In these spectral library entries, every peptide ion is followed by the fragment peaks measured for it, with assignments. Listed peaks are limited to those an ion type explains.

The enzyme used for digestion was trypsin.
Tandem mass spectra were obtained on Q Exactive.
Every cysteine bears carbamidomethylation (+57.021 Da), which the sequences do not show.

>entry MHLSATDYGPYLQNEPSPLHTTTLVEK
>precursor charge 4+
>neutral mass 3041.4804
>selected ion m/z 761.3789
m/z (Th)	Relative	Ion
110.072	203	imm H
127.087	97	int(GP-CO)
129.102	226	y1-H2O
130.086	147	y1-NH3
136.076	999	imm Y
147.113	280	y1
155.081	152	int(GP)
157.097	70	int(PS-CO)
159.076	78	int(SA)
185.092	77	int(PS)
201.123	100	int(LS)
216.098	99	int(NE-CO)
226.082	156	int(NE-H2O)
233.129	526	int(PY-CO)
242.150	142	int(LQ)
243.108	109	int(QN)
244.094	133	int(NE)
251.150	66	int(HL)
258.145	298	y2-H2O
261.123	241	int(PY)
269.107	488	b2
276.155	310	y2
318.144	125	int(YGP)
354.141	75	int(QNE-H2O)
372.150	87	int(QNE)
374.208	71	int(PYL)
375.224	164	y3
382.191	299	b3
469.222	70	b4
502.263	65	int(PYLQ)
522.253	85	b5-H2O
540.257	64	b5
623.298	60	b6-H2O
641.310	55	b6
661.867	82	y12++
690.403	72	y6
738.323	62	b7-H2O
756.335	365	b7
791.452	171	y7
838.927	54	y15-NH3++
919.397	175	b8
928.511	130	y8
958.409	115	b9-H2O
976.420	542	b9
1138.654	129	y10
1236.535	138	b11
1322.733	216	y12
P(correct): 0.99

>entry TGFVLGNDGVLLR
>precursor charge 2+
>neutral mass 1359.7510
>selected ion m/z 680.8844
m/z (Th)	Relative	Ion
120.081	999	imm F
131.082	21	a2
159.077	90	b2
175.119	157	y1
185.165	57	int(VL-CO)
199.180	54	int(LL-CO)
205.098	28	int(GF)
213.159	29	int(VL)
219.149	140	int(FV-CO)
227.175	29	int(LL)
247.144	72	int(FV)
288.203	42	y2
306.145	545	b3
377.219	85	a4
387.205	25	b4-H2O
401.287	56	y3
405.214	81	b4
557.378	272	y5
672.409	48	y6
786.444	96	y7
826.448	23	y8-NH3
843.469	541	y8
956.553	460	y9
1055.623	119	y10
P(correct): 0.99

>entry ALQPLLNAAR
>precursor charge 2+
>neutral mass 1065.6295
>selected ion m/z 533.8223
m/z (Th)	Relative	Ion
112.087	47	imm R-NH3
157.134	513	a2
158.092	74	y1-NH3
175.119	724	y1
183.149	86	int(PL-CO)
185.129	253	b2
211.144	80	int(PL)
242.149	51	int(LQ)
246.156	36	y2
313.187	50	b3
317.193	70	y3
414.211	30	y4-NH3
431.237	154	y4
544.322	139	y5
657.406	107	y6
737.432	49	y7-NH3
754.458	999	y7
865.487	44	y8-NH3
882.517	77	y8
P(correct): 0.99